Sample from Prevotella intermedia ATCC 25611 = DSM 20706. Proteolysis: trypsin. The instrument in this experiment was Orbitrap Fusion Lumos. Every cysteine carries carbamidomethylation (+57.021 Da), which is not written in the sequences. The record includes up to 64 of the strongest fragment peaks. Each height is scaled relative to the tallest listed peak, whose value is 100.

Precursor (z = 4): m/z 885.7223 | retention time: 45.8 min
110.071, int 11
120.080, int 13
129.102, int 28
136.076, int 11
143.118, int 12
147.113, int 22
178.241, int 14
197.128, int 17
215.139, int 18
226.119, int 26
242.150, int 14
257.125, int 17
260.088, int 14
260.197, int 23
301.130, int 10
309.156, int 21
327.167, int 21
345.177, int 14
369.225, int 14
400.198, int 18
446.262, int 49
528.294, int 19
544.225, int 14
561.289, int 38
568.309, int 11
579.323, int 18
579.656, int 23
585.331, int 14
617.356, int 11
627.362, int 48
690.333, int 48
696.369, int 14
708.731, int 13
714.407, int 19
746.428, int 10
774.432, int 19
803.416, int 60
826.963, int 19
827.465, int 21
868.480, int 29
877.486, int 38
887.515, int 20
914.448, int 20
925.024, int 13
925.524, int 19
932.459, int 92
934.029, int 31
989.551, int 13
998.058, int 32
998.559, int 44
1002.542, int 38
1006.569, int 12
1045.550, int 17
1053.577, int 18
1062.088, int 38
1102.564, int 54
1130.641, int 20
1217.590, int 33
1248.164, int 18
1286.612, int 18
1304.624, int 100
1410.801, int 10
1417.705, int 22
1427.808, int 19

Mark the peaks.
110.071 = imm. H, 120.080 = imm. F, 129.102 = y1-H2O, 136.076 = imm. Y, 147.113 = y1, 197.128 = internal-PV, 215.139 = internal-TL, 226.119 = internal-PQ, 242.150 = internal-LQ, 257.125 = internal-QQ, 260.088 = internal-SDG, 260.197 = y2, 301.130 = internal-YH, 309.156 = internal-TPQ-H2O, 327.167 = internal-TPQ, 400.198 = internal-VYH, 446.262 = y4, 528.294 = b4, 561.289 = y5, 568.309 = internal-PQTLQ, 585.331 = b15³⁺, 627.362 = b5, 690.333 = y6, 696.369 = internal-PQTLQQ, 714.407 = b12²⁺, 774.432 = b6, 803.416 = y7, 826.963 = b14²⁺, 827.465 = b14²⁺+i, 868.480 = b15-H2O²⁺, 877.486 = b15²⁺, 887.515 = b7, 914.448 = y8-H2O, 925.024 = b16-H2O²⁺, 925.524 = b16-NH3²⁺, 932.459 = y8, 934.029 = b16²⁺, 989.551 = b17-NH3²⁺, 998.058 = b17²⁺, 998.559 = b17²⁺+i, 1002.542 = b8, 1045.550 = y9, 1053.577 = b18-NH3²⁺, 1062.088 = b18²⁺, 1102.564 = y10, 1130.641 = b9, 1217.590 = y11, 1248.164 = b22²⁺, 1286.612 = y12-H2O, 1304.624 = y12, 1417.705 = y13, 1427.808 = b12

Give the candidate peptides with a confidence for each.
KVYHVFLDKPVTPQTLQQISDGIELEDGEIK
P(correct): 0.99
Other possibilities: none close

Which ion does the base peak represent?
m/z 1304.624 represents y12, namely the last 12 residues (SDGIELEDGEIK), charge 1+.

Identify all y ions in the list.
y1, y2, y4, y5, y6, y7, y8, y9, y10, y11, y12 and y13.